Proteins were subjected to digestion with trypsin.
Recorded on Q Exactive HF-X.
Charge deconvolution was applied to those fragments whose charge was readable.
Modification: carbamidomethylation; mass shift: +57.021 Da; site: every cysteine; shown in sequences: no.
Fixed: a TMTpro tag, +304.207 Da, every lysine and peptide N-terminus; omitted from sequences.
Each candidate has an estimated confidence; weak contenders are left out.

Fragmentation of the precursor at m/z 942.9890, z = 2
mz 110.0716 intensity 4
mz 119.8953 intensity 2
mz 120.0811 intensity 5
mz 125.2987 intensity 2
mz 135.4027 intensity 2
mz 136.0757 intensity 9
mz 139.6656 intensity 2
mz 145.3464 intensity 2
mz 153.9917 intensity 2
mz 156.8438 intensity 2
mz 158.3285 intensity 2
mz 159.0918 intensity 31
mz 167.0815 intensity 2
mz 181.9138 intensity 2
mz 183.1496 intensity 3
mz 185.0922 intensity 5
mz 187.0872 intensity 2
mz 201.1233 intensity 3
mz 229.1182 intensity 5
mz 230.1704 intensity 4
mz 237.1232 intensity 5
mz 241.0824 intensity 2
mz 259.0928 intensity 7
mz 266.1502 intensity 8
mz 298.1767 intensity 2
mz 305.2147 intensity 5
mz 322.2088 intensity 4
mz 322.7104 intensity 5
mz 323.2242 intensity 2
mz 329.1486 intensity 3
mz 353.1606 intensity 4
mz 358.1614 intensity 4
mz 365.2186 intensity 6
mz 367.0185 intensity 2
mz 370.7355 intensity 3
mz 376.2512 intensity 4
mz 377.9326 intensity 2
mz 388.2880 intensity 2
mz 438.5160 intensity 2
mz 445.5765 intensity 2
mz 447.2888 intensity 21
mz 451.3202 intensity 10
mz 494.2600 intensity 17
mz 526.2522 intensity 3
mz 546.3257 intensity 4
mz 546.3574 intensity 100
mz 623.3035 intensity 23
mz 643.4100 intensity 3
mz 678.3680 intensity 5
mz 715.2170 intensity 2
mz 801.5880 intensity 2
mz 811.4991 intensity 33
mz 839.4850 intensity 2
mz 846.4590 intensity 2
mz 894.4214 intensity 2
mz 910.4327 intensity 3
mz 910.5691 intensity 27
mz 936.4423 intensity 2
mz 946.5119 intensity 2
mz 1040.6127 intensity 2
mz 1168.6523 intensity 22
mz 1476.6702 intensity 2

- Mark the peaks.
  329.1486	y_2
376.2512	b_1
447.2888	b_2
546.3574	b_3
643.4100	b_4
811.4991	b_6
910.5691	b_7
1168.6523	b_9
201.1233	int VE-CO
229.1182	int VE
241.0824	int EE-H2O
259.0928	int EE
266.1502	int PPA
358.1614	int VEE
365.2186	int AVPP
494.2600	int PPAVE
526.2522	int PAVEE
623.3035	int PPAVEE
120.0811	Imm-F
136.0757	Imm-Y
159.0918	Imm-W
305.2147	cleaved tag

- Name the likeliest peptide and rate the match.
  AAVPPAVEEWTTYF (99%)